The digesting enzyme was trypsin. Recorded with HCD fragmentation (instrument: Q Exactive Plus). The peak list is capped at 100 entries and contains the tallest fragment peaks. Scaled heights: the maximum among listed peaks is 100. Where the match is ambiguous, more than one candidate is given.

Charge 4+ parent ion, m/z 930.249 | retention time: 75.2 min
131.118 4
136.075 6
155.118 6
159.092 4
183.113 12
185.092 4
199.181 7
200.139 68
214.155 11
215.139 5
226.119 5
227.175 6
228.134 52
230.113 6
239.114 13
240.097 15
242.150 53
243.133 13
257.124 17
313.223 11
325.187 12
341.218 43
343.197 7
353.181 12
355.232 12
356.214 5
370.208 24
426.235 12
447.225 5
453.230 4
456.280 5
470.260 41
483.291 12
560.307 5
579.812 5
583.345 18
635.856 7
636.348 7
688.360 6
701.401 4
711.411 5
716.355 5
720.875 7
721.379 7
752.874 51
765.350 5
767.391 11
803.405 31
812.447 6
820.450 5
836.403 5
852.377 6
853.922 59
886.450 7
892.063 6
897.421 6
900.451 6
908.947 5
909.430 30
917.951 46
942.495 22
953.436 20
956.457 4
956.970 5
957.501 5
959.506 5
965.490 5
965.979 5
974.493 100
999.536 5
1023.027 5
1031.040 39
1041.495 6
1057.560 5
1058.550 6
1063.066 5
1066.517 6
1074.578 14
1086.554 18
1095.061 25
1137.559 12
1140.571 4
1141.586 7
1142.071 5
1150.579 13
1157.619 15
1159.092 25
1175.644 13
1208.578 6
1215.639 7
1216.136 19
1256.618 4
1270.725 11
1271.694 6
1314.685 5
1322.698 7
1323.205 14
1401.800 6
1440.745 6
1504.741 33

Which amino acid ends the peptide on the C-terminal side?
Lysine [K].

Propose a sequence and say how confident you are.
NLLEIQTYVTILQQIIQTTPQAAAITSGM[Oxidation]REEK
Confidence: 99%

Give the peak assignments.
imm. Y 136.075
LL-CO internal 199.181
a2 200.139
IQ-CO internal 214.155
TI internal 215.139
PQ internal 226.119
LL internal 227.175
b2 228.134
QT internal 230.113
IQ internal 242.150
LE internal 243.133
QQ internal 257.124
a3 313.223
IQT-H2O internal 325.187
b3 341.218
IQT internal 343.197
ILQ internal 355.232
LQQ internal 370.208
b4-NH3 453.230
TILQ internal 456.280
b4 470.260
ILQQ internal 483.291
b5 583.345
b6 711.411
y14-CH4SO++ 720.875
y14-CH4SO++ M+1 721.379
y14++ 752.874
y6 765.350
y15++ 803.405
b7 812.447
y7 852.377
y16++ 853.922
y17-H2O++ 908.947
y17-NH3++ 909.430
y17++ 917.951
y18-CH4SO++ 942.495
y8 953.436
b8-H2O 957.501
y18-H2O++ 965.490
y18-NH3++ 965.979
y18++ 974.493
y19++ 1031.040
b9-NH3 1057.560
y20-CH4SO++ 1063.066
y9 1066.517
b9 1074.578
y20-NH3++ 1086.554
y20++ 1095.061
y10 1137.559
y21-NH3++ 1150.579
b10-H2O 1157.619
y21++ 1159.092
b10 1175.644
y11 1208.578
y22++ 1215.639
y22++ M+1 1216.136
b11-NH3 1271.694
y24++ 1322.698
y24++ M+1 1323.205
b12 1401.800
y14-CH4SO 1440.745
y14 1504.741